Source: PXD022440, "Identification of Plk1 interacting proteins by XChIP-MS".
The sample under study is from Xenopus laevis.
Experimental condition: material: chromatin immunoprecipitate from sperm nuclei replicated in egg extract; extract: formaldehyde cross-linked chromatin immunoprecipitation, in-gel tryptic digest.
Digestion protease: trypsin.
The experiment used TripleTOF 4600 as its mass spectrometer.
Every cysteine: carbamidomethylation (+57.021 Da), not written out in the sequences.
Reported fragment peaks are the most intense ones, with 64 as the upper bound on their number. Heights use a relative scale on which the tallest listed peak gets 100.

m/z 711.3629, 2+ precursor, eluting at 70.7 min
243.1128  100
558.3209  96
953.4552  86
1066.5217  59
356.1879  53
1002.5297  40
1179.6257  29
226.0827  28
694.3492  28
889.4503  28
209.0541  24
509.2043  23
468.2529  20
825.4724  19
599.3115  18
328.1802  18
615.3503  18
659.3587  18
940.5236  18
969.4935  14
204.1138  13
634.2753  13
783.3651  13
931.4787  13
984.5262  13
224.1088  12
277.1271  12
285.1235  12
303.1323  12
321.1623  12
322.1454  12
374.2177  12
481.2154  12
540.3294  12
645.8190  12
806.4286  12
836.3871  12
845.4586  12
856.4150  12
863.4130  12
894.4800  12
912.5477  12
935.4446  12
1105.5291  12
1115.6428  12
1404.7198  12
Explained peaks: 226.0827 b2-NH3, 243.1128 b2, 356.1879 b3, 558.3209 y6, 645.8190 y12-NH3++, 889.4503 y9-CH4SO, 935.4446 y9-H2O, 953.4552 y9, 1002.5297 y10-CH4SO, 1066.5217 y10, 1179.6257 y11
Hits:
#1 NQLLM[Oxidation]M[Oxidation]TPGSIGK (confidence 0.90)
Explained intensity: 52%; Observed mass: 1420.711 Da; Order not fixed by the main ion series: N1-Q2, M5-T7, P8-K13